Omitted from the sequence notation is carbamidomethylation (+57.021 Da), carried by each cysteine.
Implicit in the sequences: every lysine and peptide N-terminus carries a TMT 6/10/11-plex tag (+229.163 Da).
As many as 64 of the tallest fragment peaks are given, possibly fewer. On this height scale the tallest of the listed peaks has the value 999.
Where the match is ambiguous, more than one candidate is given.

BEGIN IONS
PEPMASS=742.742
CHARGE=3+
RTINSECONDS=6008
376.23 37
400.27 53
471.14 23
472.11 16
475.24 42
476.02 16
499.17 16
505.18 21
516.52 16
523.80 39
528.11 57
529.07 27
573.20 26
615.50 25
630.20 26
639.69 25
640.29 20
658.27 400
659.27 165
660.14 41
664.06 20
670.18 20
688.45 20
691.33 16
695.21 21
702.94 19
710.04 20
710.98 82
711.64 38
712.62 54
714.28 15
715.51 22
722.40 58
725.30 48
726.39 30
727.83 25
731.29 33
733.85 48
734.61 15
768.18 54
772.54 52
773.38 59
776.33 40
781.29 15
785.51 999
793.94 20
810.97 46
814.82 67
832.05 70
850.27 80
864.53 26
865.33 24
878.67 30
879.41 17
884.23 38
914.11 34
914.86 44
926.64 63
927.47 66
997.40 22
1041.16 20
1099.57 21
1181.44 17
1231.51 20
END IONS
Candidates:
1) LESVPPPPPSPSAAAAGAPGAR (prob. 90%)
Modifications: only the fixed ones | Molecular formula: C96[13C]4H161N26[15N]O30 | Explained intensity: 21% | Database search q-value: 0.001 | Protein: Arf-GAP with GTPase, ANK repeat and PH domain-containing protein 2 (Agap2, Q3UHD9) | Organism: Mus musculus | Neutral mass: 2225.204 Da
Peaks accounted for:
400.27 y4
471.14 y5
528.11 y6
529.07 y6 iso1
640.29 b4-H2O
658.27 b4
659.27 b4 iso1

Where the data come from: The study covers Homo sapiens and Mus musculus. The sample: material: hippocampus; tmt channels: Ubqln2 knockout and wild type littermates mixed; method: TMT10-plex SPS-MS3, Orbitrap Fusion; fraction: 5. Protein cleavage by trypsin. Precursor fragmentation: CID. The fragment scans are low resolution (about ±0.5 m/z).